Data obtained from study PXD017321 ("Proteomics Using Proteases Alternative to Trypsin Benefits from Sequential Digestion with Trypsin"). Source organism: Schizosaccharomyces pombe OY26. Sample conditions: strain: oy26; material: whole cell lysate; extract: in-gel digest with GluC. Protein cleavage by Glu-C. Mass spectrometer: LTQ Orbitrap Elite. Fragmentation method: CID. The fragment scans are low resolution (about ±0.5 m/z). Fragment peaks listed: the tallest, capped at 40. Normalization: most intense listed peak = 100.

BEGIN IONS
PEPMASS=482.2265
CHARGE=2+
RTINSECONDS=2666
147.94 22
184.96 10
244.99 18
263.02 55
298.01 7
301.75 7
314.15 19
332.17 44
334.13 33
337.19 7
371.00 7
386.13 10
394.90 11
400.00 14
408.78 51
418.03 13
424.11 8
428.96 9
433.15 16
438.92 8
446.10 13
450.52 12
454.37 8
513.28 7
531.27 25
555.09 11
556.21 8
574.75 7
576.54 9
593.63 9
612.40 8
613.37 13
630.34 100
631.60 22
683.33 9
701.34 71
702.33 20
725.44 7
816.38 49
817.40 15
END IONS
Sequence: C[+57.0215]KELVADE
Probability: 99%
Alternative assignments: -
Matched intensity: 66%
Protein match: Acetyl-CoA carboxylase (cut6, P78820)
Residues: 1580-1587
Measured neutral mass: 962.438 Da
Stretches of unproven order: C1-E3
Peaks accounted for:
147.94  y1
263.02  y2
334.13  y3
433.15  y4
418.03  b3
531.27  b4
630.34  b5
701.34  b6
816.38  b7
408.78  b7(2+)
244.99  y2-18
513.28  b4-18
612.40  b5-18
613.37  b5-17
683.33  b6-18
702.33  b6 isotope
817.40  b7 isotope